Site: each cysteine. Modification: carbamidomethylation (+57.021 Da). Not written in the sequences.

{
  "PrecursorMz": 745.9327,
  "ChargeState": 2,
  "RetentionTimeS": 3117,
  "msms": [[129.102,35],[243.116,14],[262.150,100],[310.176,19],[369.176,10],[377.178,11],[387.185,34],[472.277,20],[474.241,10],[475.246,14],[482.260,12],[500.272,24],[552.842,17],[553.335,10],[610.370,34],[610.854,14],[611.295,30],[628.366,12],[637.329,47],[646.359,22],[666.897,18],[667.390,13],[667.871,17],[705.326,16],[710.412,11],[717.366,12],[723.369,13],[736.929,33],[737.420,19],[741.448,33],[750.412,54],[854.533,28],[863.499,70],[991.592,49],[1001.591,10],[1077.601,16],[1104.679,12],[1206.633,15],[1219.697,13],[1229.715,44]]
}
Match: ASLDLKLIFLDSR 0.99
PTMs: none | Calculated mass: 1489.8504 Da | Precursor error: +0.3 ppm | Share of listed intensity explained: 69% | Bonds covered: 11 of 12 | Neutral mass: 1489.851 Da
Peaks accounted for: 262.150 [y2], 377.178 [y3], 637.329 [y5], 750.412 [y6], 863.499 [y7], 991.592 [y8], 1104.679 [y9], 552.842 [y9^2], 1219.697 [y10], 666.897 [y11^2], 710.412 [y12^2], 387.185 [b4], 500.272 [b5], 628.366 [b6], 741.448 [b7], 854.533 [b8], 1001.591 [b9], 1229.715 [b11], 369.176 [b4-18], 482.260 [b5-18], 472.277 [a5], 736.929 [parent-18^2], 737.420 [parent-17^2]

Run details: Sample details: run type: standard. Fragmentation technique: HCD. Material: synthetic peptides.